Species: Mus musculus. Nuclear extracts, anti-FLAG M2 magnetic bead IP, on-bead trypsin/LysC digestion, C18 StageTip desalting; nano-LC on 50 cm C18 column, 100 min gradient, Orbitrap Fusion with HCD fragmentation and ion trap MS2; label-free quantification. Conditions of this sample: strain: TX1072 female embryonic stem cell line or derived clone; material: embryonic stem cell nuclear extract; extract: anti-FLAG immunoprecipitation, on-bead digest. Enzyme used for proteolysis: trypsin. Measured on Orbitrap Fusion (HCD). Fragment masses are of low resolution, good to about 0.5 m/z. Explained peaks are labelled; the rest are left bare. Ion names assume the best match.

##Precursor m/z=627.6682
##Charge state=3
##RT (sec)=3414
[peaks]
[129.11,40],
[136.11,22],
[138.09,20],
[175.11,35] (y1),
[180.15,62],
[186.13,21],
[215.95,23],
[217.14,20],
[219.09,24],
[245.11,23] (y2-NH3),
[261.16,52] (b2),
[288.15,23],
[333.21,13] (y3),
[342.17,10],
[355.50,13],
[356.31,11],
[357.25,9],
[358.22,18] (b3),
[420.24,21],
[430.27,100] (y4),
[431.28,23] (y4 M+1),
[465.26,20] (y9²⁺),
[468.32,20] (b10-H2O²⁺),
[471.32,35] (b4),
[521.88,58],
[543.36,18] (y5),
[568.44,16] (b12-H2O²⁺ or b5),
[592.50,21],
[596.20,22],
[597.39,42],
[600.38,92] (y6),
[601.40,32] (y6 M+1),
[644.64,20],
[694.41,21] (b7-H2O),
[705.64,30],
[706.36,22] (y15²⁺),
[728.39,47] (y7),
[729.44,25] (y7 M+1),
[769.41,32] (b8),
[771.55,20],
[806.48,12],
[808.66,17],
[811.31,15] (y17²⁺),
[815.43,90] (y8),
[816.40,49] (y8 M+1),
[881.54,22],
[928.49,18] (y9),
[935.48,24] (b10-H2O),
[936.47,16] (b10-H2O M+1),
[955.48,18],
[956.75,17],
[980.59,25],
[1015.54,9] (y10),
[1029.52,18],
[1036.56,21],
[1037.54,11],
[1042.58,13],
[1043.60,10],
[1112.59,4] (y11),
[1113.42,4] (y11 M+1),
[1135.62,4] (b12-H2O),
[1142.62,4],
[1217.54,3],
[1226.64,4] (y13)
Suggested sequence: IM[Oxidation]PLPSGGPSISQGLPASR
Confidence in the match: near certain
Chemical formula: C81H137N23O26S | Error: +0.1 ppm | Intensity explained: 55% | Backbone bonds with an ion: 14 of 18 | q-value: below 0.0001 | Protein match: Nuclear receptor corepressor 1 (Ncor1, Q60974) | Location: 1811-1829 | Measured neutral mass: 1879.983 Da | Order not fixed by the main ion series: I1-M2, P5-S6, A17-S18